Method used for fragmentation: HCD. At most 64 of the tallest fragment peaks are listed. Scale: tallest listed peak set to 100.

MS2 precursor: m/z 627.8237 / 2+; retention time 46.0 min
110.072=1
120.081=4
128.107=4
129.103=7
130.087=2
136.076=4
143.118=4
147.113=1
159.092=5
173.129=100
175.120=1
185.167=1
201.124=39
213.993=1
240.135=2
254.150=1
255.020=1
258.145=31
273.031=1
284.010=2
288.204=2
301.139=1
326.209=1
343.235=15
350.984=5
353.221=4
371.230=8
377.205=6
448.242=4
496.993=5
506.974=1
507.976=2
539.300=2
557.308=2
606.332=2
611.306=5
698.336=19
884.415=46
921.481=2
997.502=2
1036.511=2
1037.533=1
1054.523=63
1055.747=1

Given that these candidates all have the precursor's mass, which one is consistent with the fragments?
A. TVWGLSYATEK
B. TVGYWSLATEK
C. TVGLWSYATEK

Option: C; peptide: TVGLWSYATEK. Series b and y, matched ions: 8 for A, 7 for B and 12 for C.

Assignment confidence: 99%
Annotation: {"y1-H2O+": 129.103, "y1-NH3+": 130.087, "imm Y": 136.076, "y1+": 147.113, "imm W": 159.092, "a2+": 173.129, "b2+": 201.124, "b3-H2O+": 240.135, "b3+": 258.145, "a4+": 343.235, "b4-H2O+": 353.221, "b4+": 371.230, "y3+": 377.205, "y4+": 448.242, "b5-H2O+": 539.300, "b5+": 557.308, "y5+": 611.306, "y6+": 698.336, "y7+": 884.415, "y8+": 997.502, "y9-H2O+": 1036.511, "y9+": 1054.523}